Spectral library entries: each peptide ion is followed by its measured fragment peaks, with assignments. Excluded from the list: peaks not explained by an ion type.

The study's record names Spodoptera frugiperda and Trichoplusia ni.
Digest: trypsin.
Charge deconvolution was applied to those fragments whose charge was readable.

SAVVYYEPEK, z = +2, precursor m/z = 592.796
129.102 2 y1-H2O+
131.082 16 a2+
136.076 5 Y immonium
147.113 5 y1+
159.077 33 b2+
171.149 16 int VV-CO
199.109 3 int EP-CO
199.144 7 int VV
227.103 7 int EP
235.145 3 int VY-CO
258.145 49 b3+
263.139 2 int VY
276.155 2 y2+
293.113 3 int YE
329.220 3 a4+
355.197 6 y3-H2O+
357.215 7 b4+
373.209 86 y3+
426.203 3 int VYY
456.177 2 int YYE
484.241 10 y4-H2O+
502.253 11 y4+
555.246 1 int VYYE
665.316 28 y5+
828.378 100 y6+
927.447 78 y7+
1026.512 13 y8+
Est. probability: 99%

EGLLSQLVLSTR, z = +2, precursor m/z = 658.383
169.060 4 b2-H2O+
175.119 4 y1+
183.113 1 int LS-H2O
187.072 18 b2+
201.123 1 int LS
216.097 2 int SQ
272.160 4 a3+
276.168 2 y2+
282.145 4 b3-H2O+
284.195 1 int GLL
300.155 23 b3+
329.181 6 int LSQ
363.199 14 y3+
385.246 2 a4+
395.234 2 b4-H2O+
413.240 1 b4+
442.267 2 int LLSQ
476.283 22 y4+
482.262 5 b5-H2O+
575.351 28 y5+
610.324 2 b6-H2O+
688.437 33 y6+
723.403 5 b7-H2O+
799.475 2 y7-NH3+
816.496 29 y7+
885.512 4 y8-H2O+
886.501 7 y8-NH3+
903.526 100 y8+
1016.610 39 y9+
Est. probability: 99%

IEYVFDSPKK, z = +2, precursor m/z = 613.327
120.081 1 F immonium
129.102 5 y1-H2O+
130.086 2 y1-NH3+
136.076 14 Y immonium
147.113 7 y1+
215.139 32 a2+
226.155 10 int PK
235.144 9 int YV-CO
243.134 48 b2+
263.105 1 int FD
263.137 2 int YV
313.186 2 int SPK
372.261 15 y3+
406.197 12 b3+
459.293 16 y4+
492.262 2 y8++
574.320 10 y5+
721.389 44 y6+
820.457 33 y7+
965.512 2 y8-H2O+
983.521 100 y8+
1094.553 7 y9-H2O+
1112.567 38 y9+
Est. probability: 99%

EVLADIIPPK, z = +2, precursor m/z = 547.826
129.102 32 y1-H2O+
130.086 14 y1-NH3+
147.113 23 y1+
201.123 46 a2+
211.108 6 b2-H2O+
226.154 5 y2-H2O+
229.118 14 b2+
244.166 22 y2+
300.155 19 int LAD
323.207 4 y3-H2O+
324.191 9 b3-H2O+
341.218 100 y3+
385.244 4 a4+
395.228 4 b4-H2O+
413.241 6 b4+
454.304 3 y4+
510.257 7 b5-H2O+
682.414 7 y6+
753.453 7 y7+
Est. probability: 99%

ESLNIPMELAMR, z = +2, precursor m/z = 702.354
175.119 2 y1+
199.072 3 b2-H2O+
200.139 3 int LN-CO
217.082 3 b2+
228.134 6 int LN
312.156 5 b3-H2O+
315.166 2 int SLN
330.167 2 b3+
358.144 2 int PME
377.195 2 y3+
426.198 5 b4-H2O+
427.185 2 b4-NH3+
444.209 6 b4+
471.226 1 int IPME
490.279 3 y4+
529.298 2 a5+
539.285 3 b5-H2O+
542.266 1 int PMELA
557.293 3 b5+
619.324 2 y5+
750.366 4 y6+
830.387 2 y7-NH3+
847.417 100 y7+
960.505 8 y8+
1057.525 1 y9-NH3+
1074.545 12 y9+
1187.622 1 y10+
Est. probability: 99%